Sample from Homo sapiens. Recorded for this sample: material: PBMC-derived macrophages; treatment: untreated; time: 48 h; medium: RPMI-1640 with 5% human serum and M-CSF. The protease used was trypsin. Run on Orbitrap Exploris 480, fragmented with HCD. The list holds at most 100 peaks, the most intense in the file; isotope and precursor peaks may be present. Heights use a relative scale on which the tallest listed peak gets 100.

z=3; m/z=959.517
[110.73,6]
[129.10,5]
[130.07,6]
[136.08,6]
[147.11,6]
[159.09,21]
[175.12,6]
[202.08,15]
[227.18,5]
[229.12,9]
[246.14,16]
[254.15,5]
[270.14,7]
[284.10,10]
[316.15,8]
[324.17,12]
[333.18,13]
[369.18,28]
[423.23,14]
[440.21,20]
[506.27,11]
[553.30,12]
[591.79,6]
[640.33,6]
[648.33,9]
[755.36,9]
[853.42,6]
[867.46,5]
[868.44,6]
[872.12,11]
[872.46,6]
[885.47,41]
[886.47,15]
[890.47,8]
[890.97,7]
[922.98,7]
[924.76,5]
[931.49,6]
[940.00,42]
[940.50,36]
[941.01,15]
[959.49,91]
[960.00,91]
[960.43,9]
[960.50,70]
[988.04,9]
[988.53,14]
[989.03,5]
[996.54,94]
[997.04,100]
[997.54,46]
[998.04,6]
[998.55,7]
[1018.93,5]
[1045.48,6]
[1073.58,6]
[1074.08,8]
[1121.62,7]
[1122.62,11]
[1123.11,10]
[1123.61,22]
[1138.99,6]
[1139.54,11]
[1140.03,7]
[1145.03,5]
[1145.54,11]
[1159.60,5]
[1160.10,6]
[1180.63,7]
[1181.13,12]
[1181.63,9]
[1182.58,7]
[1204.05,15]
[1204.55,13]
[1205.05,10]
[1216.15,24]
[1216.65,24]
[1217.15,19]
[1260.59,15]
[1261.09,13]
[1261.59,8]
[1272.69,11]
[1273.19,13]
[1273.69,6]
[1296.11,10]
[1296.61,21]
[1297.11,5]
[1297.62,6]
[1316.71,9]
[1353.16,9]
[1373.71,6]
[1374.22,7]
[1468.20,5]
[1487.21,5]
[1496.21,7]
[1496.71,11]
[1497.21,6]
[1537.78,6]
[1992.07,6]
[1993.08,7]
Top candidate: VSHVSTGGGASLELLEGK[+57.0215]VLPGVDALSNI
Estimated confidence: 70%
Could also be: none of these [30%]
Marked peaks: {"246.14": "y2", "333.18": "y3", "885.47": "y9", "324.17": "b3", "423.23": "b4", "853.42": "b10", "1182.58": "b13", "591.79": "b13^2", "648.33": "b14^2", "1537.78": "b16", "890.47": "b18^2", "940.00": "b19^2", "1992.07": "b20", "996.54": "b20^2", "1073.58": "b22^2", "1180.63": "b24^2", "1216.15": "b25^2", "1272.69": "b26^2", "229.12": "y2-NH3", "316.15": "y3-NH3", "867.46": "y9-H2O", "868.44": "y9-NH3", "931.49": "b19-NH3^2", "988.04": "b20-NH3^2", "202.08": "int. SN", "227.18": "int. LL", "254.15": "int. PGV", "369.18": "int. PGVD", "440.21": "int. PGVDA", "553.30": "int. PGVDAL", "886.47": "y9 iso1", "890.97": "b18^2 iso1", "940.50": "b19^2 iso1", "941.01": "b19^2 iso2", "988.53": "b20-NH3^2 iso1", "989.03": "b20-NH3^2 iso2", "997.04": "b20^2 iso1", "997.54": "b20^2 iso2", "998.04": "b20^2 iso3", "1074.08": "b22^2 iso1", "1181.13": "b24^2 iso1", "1181.63": "b24^2 iso2", "1216.65": "b25^2 iso1", "1217.15": "b25^2 iso2", "1273.19": "b26^2 iso1", "1273.69": "b26^2 iso2", "1993.08": "b20 iso1"}